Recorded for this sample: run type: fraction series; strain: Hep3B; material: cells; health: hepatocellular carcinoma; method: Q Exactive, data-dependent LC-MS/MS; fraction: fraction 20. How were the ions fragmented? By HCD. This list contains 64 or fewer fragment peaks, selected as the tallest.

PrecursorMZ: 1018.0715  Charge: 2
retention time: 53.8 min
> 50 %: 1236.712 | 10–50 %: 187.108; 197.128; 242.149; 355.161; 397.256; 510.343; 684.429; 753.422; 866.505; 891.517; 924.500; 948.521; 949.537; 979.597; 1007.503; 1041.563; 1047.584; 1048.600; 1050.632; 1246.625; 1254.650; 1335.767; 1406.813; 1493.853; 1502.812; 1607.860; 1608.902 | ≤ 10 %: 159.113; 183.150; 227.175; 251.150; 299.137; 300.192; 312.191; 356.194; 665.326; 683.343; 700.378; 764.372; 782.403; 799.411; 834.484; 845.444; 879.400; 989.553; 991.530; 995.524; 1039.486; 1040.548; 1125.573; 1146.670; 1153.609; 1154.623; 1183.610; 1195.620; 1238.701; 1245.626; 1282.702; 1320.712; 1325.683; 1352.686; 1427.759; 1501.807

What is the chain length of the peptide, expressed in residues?
Residue count: 18.

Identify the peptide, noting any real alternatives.
SVIQNSAVWAILNEIHIK - 0.99

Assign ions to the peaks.
397.256	y3
510.343	y4
753.422	y6
866.505	y7
979.597	y8
1050.632	y9
1236.712	y10
1335.767	y11
1406.813	y12
1493.853	y13
1607.860	y14
187.108	b2
300.192	b3
1282.702	b12
683.343	b7-NH3
782.403	b8-NH3
159.113	a2
227.175	internal IL
242.149	internal IQ
251.150	internal IH
356.194	internal IQN

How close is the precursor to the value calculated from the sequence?
Theoretical m/z = 1018.0704, thus error = +1.1 ppm.